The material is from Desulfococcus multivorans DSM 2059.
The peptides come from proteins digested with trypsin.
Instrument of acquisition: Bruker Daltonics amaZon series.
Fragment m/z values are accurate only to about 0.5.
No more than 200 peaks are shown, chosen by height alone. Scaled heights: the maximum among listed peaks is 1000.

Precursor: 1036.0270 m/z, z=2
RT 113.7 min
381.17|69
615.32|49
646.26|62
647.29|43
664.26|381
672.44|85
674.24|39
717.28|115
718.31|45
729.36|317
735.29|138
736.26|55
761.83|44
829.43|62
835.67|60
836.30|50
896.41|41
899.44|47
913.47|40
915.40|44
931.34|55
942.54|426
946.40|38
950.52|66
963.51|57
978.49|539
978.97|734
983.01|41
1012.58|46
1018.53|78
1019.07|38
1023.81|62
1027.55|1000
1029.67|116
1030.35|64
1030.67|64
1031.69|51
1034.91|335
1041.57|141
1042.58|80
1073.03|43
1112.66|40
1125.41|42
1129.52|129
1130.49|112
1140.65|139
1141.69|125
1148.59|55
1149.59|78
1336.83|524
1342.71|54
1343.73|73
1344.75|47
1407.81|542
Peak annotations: 381.17 = y3 +SFK, 615.32 = y5 +PH, 672.44 = y6 +G, 729.36 = y7 +G, 942.54 = y9 +NV, 1041.57 = y10 +V, 1140.65 = y11 +V, 1336.83 = y13 +PV, 1407.81 = y14 +A, 761.83 = y15++ +D, 835.67 = y16++ +F, 899.44 = y17++ +Q, 978.97 = y19++ +GT, 664.26 = b6, 735.29 = b7 +A, 931.34 = b9 +PV, 1030.35 = b10 +V, 1129.52 = b11 +V, 1342.71 = b13 +NV, 646.26 = b6-H2O, 717.28 = b7-H2O, 913.47 = b9-H2O, 1012.58 = b10-H2O, 1112.66 = b11-NH3, 736.26 = b7 isotope, 1042.58 = y10 isotope, 1130.49 = b11 isotope, 1141.69 = y11 isotope
Sequence: DGTQFDAPVVVNVGGPHSFK [99%]
Elemental formula: C93H139N25O29 | Calculated mass: 2070.0171 Da | Bonds covered: 13 of 19 | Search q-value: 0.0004 | Source protein: FAD dependent oxidoreductase (dsmv_1465, S7U0M9) | Location: 214-233 | Organism: Desulfococcus multivorans | Measured neutral mass: 2070.039 Da | Residues whose order the peaks leave open: G2-T3, P8-V9, N12-V13, P16-H17, S18-K20